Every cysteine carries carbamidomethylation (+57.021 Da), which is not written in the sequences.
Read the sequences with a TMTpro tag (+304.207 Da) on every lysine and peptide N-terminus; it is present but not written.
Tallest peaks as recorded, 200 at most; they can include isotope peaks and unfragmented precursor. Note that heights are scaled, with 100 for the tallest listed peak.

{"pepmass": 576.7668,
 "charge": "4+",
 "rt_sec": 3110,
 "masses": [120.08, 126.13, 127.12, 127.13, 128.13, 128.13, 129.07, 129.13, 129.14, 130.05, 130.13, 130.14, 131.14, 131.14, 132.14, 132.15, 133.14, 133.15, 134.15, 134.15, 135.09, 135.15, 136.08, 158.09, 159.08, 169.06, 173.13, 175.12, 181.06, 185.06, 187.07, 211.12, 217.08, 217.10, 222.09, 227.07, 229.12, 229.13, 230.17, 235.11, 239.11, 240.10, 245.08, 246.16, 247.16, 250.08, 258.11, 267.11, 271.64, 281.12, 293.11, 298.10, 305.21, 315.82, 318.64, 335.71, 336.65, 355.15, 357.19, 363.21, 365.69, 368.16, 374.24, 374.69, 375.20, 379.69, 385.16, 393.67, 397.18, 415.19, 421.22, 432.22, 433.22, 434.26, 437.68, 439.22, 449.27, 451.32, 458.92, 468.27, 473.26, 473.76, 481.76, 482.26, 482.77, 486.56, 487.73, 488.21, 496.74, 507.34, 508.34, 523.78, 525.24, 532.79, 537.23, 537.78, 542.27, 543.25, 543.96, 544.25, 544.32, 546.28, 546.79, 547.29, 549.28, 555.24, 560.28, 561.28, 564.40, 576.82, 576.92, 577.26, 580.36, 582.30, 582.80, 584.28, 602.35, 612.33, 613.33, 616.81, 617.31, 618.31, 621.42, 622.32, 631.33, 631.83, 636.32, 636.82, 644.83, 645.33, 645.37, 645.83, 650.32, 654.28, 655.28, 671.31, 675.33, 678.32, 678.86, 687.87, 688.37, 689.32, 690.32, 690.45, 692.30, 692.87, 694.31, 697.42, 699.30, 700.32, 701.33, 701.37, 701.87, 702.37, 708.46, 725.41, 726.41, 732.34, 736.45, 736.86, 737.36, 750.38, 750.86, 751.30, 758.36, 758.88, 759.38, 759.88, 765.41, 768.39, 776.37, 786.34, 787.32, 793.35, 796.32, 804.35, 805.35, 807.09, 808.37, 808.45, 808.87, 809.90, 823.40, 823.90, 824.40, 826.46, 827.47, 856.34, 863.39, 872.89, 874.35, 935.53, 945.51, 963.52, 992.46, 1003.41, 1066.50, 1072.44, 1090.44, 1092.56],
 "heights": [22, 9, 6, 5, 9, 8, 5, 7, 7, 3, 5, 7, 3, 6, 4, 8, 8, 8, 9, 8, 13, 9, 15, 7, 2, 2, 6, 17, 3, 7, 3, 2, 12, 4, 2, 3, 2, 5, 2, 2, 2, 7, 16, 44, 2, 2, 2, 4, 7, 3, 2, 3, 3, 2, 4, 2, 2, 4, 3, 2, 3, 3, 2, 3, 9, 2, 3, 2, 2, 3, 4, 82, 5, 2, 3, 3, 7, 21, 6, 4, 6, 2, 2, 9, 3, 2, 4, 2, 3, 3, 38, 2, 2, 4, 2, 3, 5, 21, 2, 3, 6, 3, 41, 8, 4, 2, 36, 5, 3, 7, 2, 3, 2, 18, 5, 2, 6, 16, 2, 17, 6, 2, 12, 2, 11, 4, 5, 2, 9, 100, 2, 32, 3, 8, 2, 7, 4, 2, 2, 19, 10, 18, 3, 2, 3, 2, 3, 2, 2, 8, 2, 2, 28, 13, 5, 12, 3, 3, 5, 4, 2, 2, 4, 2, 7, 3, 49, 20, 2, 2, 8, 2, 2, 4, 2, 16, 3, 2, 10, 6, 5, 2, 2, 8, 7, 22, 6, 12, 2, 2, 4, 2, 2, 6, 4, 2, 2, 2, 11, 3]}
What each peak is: 175.12 [y1], 246.16 [y2], 375.20 [y3], 432.22 [y4], 560.28 [y5], 689.32 [y6], 804.35 [y7], 487.73 [y9++], 449.27 [b2], 612.33 [b3], 725.41 [b4], 826.46 [b5], 963.52 [b6], 482.26 [b6++], 1092.56 [b7], 546.79 [b7++], 582.30 [b8++], 694.31 [b10++], 750.86 [b11++], 808.37 [b12++], 872.89 [b13++], 158.09 [y1-NH3], 229.13 [y2-NH3], 357.19 [y3-H2O], 415.19 [y4-NH3], 542.27 [y5-H2O], 543.25 [y5-NH3], 271.64 [y5-H2O++], 671.31 [y6-H2O], 336.65 [y6-NH3++], 786.34 [y7-H2O], 787.32 [y7-NH3], 393.67 [y7-H2O++], 808.45 [b5-H2O], 945.51 [b6-H2O], 473.26 [b6-H2O++], 537.78 [b7-H2O++], 616.81 [b9-H3PO4++], 645.33 [b10-H3PO4++], 701.87 [b11-H3PO4++], 759.38 [b12-H3PO4++], 823.90 [b13-H3PO4++], 697.42 [a4], 935.53 [a6], 159.08 [int. GE-CO], 169.06 [int. GE-H2O], 187.07 [int. GE], 211.12 [int. TH-CO], 217.08 [int. DE-CO], 227.07 [int. DE-H2O], 229.12 [int. LD], 239.11 [int. TH], 240.10 [int. EQ-H2O], 245.08 [int. DE], 258.11 [int. EQ], 267.11 [int. HE], 368.16 [int. THE], 136.08 [imm Y], 305.21 [whole tag], 126.13 [reporter ion], 127.12 [reporter ion], 127.13 [reporter ion], 128.13 [reporter ion], 128.13 [reporter ion], 129.13 [reporter ion], 129.14 [reporter ion], 130.13 [reporter ion], 130.14 [reporter ion], 131.14 [reporter ion], 131.14 [reporter ion], 132.14 [reporter ion], 132.15 [reporter ion], 133.14 [reporter ion], 133.15 [reporter ion], 134.15 [reporter ion], 134.15 [reporter ion], 135.15 [reporter ion], 247.16 [y2 M+1], 433.22 [y4 M+1], 473.76 [b6-H2O++ M+1], 482.77 [b6++ M+1], 544.25 [y5-NH3 M+1], 547.29 [b7++ M+1], 561.28 [y5 M+1], 582.80 [b8++ M+1], 613.33 [b3 M+1], 617.31 [b9-H3PO4++ M+1], 645.83 [b10-H3PO4++ M+1], 690.32 [y6 M+1], 702.37 [b11-H3PO4++ M+1], 726.41 [b4 M+1], 759.88 [b12-H3PO4++ M+1], 805.35 [y7 M+1], 808.87 [b12++ M+1], 824.40 [b13-H3PO4++ M+1], 827.47 [b5 M+1]
Best hit: GSYLTHEAS[Phospho]GLDEQGEAR
Certainty: firm, 99%
Competing matches: none found
Formula: C87[13C]7H148N25[15N]2O38P
Precursor mass error: -0.5 ppm
Cleavages seen: 16 of 17
From protein: Cell adhesion molecule 4 (CADM4, Q8NFZ8)
Position in protein: 353-370
Protein's organism: Homo sapiens
Neutral mass: 2303.038 Da
Order not shown by the fragments: G1-S2

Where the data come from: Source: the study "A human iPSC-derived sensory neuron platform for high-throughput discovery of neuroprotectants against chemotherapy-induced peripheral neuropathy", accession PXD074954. Sample species: Homo sapiens. Protein cleavage by trypsin. Data were collected with HCD fragmentation on Orbitrap Ascend.